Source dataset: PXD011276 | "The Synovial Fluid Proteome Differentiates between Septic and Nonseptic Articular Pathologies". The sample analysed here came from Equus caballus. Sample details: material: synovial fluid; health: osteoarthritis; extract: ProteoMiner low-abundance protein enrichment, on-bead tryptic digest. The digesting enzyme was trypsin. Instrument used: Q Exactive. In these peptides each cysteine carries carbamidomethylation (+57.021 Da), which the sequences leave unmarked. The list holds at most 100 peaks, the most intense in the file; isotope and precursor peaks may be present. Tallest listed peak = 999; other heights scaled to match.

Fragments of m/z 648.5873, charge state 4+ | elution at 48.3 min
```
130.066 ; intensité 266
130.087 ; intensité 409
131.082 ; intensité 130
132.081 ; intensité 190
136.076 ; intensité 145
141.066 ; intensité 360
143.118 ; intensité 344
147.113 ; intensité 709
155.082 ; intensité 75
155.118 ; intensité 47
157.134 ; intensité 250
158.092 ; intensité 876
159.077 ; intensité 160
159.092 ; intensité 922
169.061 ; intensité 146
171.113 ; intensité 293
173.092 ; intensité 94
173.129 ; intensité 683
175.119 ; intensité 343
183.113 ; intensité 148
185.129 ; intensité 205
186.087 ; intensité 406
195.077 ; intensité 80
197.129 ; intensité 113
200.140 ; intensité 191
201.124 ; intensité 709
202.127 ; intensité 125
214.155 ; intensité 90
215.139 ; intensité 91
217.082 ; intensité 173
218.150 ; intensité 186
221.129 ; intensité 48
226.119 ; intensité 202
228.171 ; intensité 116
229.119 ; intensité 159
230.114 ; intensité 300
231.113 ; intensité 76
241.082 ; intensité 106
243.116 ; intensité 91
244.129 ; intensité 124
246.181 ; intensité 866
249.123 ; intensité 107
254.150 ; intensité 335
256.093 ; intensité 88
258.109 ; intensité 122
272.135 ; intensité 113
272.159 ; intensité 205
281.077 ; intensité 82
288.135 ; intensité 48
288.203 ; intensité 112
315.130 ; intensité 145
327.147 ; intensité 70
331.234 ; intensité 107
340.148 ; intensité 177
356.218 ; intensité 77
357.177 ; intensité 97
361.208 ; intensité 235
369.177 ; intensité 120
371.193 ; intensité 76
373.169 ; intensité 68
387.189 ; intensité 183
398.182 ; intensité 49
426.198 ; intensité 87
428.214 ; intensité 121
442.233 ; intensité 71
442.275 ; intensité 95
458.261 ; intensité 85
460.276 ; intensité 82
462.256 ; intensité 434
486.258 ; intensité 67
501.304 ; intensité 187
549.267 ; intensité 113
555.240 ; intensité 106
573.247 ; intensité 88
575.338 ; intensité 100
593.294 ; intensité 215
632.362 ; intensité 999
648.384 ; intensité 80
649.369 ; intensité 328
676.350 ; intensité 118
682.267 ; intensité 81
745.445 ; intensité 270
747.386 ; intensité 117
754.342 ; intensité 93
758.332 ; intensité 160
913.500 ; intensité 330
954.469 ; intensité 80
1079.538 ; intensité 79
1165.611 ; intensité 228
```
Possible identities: {"NAEEDKAIQEVAKGDTFLGITDVK": "high"}
PTMs: none; Molecular formula: C112H183N29O41; Monoisotopic mass: 2590.3126 Da; Precursor mass error: +2.9 ppm; Share of listed intensity explained: 39%; Backbone bonds with an ion: 11 of 23; From protein: Mannose-binding protein C (MBL2, F7CI62); Species: Equus caballus; Observed mass: 2590.320 Da; Residues the ladder does not order: N1-A2, E4-A7, I8-K13, G14-F17
Fragment assignments: y1-NH3 at 130.087, y1 at 147.113, a2 at 158.092, b2-NH3 at 169.061, b2 at 186.087, y2-H2O at 228.171, y2 at 246.181, internal GIT-H2O at 254.150, internal GIT at 272.159, b3 at 315.130, internal QEV at 357.177, y3 at 361.208, internal IQE at 371.193, internal EDK at 373.169, internal GITD at 387.189, internal QEVA at 428.214, internal AIQE at 442.233, y4 at 462.256, y5 at 575.338, y6 at 632.362, y7 at 745.445, b7 at 758.332, y11 at 1165.611